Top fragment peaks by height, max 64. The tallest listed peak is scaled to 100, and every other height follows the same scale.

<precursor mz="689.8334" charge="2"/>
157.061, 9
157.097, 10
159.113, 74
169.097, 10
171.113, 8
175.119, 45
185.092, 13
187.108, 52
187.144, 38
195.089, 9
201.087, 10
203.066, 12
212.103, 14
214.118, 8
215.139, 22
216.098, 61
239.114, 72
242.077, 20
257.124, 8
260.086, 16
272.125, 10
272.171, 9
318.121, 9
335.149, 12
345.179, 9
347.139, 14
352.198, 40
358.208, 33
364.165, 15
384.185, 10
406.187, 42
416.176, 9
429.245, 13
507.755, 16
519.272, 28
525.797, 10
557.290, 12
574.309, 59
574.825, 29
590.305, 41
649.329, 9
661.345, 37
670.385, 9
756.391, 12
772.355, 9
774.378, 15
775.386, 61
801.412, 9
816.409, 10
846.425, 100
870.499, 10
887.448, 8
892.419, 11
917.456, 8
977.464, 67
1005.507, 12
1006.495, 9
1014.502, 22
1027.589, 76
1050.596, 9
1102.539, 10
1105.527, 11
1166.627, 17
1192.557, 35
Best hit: SVSQMANAAIAC[+57.0215]R [firm]
Theoretical neutral mass: 1377.6493 Da
Mass error: +2.1 ppm
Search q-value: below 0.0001
Source protein: Murein endopeptidase K (SPO1928, Q5LS42)
Position in protein: 164-176
Organism: Ruegeria pomeroyi
Neutral mass: 1377.652 Da
Explained peaks:
175.119 → y1
335.149 → y2
406.187 → y3
519.272 → y4
590.305 → y5
661.345 → y6
775.386 → y7
846.425 → y8
977.464 → y9
1105.527 → y10
1192.557 → y11
187.108 → b2
318.121 → y2-NH3
169.097 → b2-H2O
384.185 → b4-H2O
159.113 → a2
216.098 → SQ internal
257.124 → ANA internal
347.139 → SQM internal

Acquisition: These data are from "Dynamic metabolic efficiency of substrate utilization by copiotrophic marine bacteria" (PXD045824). The study's record names Alteromonas macleodii and Ruegeria pomeroyi DSS-3. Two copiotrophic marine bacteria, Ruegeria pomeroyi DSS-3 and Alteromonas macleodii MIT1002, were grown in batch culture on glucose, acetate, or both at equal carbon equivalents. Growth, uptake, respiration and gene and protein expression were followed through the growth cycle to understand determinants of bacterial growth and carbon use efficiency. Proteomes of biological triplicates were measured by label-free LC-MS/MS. Recorded for this sample: strain: DSS-3; material: cells; medium: glucose + acetate. Enzyme used for proteolysis: trypsin. The spectra were recorded on Orbitrap Fusion.